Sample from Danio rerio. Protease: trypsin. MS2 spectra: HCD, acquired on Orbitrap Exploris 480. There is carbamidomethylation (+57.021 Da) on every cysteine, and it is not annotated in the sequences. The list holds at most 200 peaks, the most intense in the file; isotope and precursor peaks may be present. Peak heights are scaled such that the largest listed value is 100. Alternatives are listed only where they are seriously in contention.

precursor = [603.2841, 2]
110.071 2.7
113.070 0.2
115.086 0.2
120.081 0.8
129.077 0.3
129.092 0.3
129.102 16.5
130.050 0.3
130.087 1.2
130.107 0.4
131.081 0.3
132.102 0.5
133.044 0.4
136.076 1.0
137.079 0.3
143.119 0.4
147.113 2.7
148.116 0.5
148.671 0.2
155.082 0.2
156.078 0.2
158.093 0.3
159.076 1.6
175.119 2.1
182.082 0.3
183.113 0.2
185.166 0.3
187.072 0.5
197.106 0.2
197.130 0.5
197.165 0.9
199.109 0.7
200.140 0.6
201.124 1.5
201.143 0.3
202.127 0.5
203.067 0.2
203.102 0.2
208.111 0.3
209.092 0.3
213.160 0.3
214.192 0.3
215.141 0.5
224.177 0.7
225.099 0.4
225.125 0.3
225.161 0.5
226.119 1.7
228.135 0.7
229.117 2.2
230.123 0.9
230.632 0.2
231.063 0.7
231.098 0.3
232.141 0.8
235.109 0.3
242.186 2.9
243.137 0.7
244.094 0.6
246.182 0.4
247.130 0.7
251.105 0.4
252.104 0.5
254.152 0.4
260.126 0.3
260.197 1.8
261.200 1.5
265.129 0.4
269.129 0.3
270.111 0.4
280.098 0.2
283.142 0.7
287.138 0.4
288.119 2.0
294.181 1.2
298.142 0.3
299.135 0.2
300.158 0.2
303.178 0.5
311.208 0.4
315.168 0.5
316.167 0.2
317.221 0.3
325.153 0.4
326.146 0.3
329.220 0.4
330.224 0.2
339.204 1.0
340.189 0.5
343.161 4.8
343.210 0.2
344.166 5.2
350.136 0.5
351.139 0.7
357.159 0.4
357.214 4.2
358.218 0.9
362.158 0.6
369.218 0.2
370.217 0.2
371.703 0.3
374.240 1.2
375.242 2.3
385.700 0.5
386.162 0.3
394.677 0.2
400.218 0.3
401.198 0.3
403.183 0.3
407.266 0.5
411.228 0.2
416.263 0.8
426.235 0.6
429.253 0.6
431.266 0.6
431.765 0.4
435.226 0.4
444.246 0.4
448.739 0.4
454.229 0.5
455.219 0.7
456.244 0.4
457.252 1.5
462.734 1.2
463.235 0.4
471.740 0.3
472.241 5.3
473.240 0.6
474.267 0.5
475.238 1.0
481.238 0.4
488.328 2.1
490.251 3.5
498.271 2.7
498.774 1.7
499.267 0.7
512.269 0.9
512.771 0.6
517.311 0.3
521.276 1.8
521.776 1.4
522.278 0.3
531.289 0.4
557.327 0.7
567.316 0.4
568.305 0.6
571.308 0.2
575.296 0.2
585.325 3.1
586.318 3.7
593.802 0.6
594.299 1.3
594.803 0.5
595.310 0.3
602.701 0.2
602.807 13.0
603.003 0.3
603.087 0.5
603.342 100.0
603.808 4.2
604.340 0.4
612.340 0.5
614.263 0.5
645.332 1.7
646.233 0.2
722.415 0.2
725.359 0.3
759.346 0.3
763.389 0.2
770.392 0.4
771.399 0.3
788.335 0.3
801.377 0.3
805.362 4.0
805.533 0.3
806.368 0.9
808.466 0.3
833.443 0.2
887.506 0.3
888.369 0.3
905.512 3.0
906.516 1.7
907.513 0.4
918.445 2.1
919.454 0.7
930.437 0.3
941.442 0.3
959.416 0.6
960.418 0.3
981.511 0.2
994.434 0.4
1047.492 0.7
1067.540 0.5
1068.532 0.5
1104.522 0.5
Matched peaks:
175.119	y1
303.178	y2
416.263	y3
531.289	y4
645.332	y5
805.362	y6
403.183	y6++
918.445	y7
1047.492	y8
1104.522	y9
159.076	b2
288.119	b3
158.093	y1-NH3
788.335	y6-NH3
394.677	y6-NH3++
270.111	b3-H2O
131.081	a2
260.126	a3
133.044	immonium C(cam)
806.368	y6 isotope
919.454	y7 isotope
Peptide: TGELCNDIQR, probability 90%
PTMs: only the fixed ones
Elemental formula: C47H80N16O19S
Calculated monoisotopic mass: 1204.5506 Da
Mass error: +2.5 ppm
Intensity explained: 7%
Bonds covered: 9 of 9
Source protein: Phospholipid-transporting ATPase (atp8b5b, A0A0G2LAJ5)
Location: 190-199
Measured neutral mass: 1204.554 Da
Cleavage: one end was not made by the enzyme
Order not fixed by the main ion series: none